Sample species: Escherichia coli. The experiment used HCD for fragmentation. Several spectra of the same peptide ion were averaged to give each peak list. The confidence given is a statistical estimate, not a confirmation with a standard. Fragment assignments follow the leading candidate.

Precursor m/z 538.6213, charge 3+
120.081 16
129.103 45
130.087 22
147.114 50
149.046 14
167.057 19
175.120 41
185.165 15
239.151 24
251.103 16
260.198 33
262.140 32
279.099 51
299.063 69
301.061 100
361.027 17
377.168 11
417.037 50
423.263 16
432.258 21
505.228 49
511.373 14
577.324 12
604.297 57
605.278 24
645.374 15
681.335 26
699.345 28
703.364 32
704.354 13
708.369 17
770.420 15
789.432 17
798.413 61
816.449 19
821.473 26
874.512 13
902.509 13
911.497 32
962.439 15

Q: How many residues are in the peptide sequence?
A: Length: 16 residues.

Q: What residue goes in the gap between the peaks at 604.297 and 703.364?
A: For a gap of 99.067, the match is valine (V), with residue mass 99.068.

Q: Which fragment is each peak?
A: 129.103 y1-H2O; 130.087 y1-NH3; 147.114 y1; 262.140 y2; 377.168 y3; 505.228 y5; 604.297 y6; 681.335 b7-H2O; 699.345 b7; 703.364 y7; 770.420 a8; 798.413 b8; 816.449 y8; 911.497 b9

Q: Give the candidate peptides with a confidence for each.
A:
1. TPRGDATVLVVGADDK - 99%

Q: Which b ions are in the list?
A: b7, b8 and b9.

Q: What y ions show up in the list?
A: y1, y2, y3, y5, y6, y7 and y8.

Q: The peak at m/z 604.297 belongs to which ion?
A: The peak at m/z 604.297 comes from y6, that is, the last 6 residues (VGADDK), charge 1+.